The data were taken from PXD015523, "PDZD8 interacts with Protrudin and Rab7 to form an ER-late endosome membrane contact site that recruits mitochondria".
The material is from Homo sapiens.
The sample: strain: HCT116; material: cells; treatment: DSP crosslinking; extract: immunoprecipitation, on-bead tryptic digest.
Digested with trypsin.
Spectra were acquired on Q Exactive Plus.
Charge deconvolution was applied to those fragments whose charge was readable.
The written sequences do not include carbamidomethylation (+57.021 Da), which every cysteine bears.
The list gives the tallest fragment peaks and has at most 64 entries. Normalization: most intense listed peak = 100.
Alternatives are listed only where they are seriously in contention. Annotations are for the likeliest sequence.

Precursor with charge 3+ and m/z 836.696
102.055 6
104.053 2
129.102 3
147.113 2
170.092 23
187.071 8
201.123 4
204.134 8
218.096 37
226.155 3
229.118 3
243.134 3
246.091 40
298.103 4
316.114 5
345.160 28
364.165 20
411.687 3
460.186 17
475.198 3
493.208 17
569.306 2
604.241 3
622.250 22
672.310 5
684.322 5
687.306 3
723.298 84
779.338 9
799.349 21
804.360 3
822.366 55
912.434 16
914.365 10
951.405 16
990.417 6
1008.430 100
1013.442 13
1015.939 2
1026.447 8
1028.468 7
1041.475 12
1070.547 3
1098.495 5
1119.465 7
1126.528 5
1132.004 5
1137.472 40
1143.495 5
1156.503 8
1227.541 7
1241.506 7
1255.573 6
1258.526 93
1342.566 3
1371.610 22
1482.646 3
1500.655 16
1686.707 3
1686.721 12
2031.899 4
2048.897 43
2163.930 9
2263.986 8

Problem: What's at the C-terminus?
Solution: K, that is, lysine.

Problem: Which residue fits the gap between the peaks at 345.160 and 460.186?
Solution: A difference of 115.026 is observed; it matches aspartate (D), residue mass 115.027.

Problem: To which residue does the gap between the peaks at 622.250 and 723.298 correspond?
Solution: Delta = 101.048; match: threonine (T) (residue mass 101.048).

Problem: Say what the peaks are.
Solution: y(1) (147.113), y(2) (204.134), y(3) (364.165), y(4) (493.208), y(5) (622.250), y(6) (723.298), y(7) (822.366), y(7)²⁺ (411.687), y(8) (951.405), y(9) (1008.430), y(10) (1137.472), y(18) (2048.897), y(19) (2163.930), y(20)²⁺ (1132.004), b(2) (246.091), b(3) (345.160), b(4) (460.186), b(9) (1028.468), b(10) (1143.495), b(11) (1258.526), b(12) (1371.610), b(13) (1500.655), b(14)²⁺ (779.338), b(15) (1686.721), y(1)-H2O (129.102), y(4)-H2O (475.198), y(5)-H2O (604.241), y(7)-H2O (804.360), y(9)-H2O (990.417), y(10)-H2O (1119.465), y(18)-H2O²⁺ (1015.939), b(11)-NH3 (1241.506), b(13)-H2O (1482.646), a(2) (218.096), int. EG (187.071), int. VT (201.123), int. PK (226.155), int. DI (229.118), int. LE (243.134), int. EGE-H2O (298.103), int. EGE (316.114), int. PKDIDD (684.322), immonium E (102.055), immonium M (104.053)

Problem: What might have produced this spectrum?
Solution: NMVDPKDIDDDLEGEVTEECGK - confident, 99%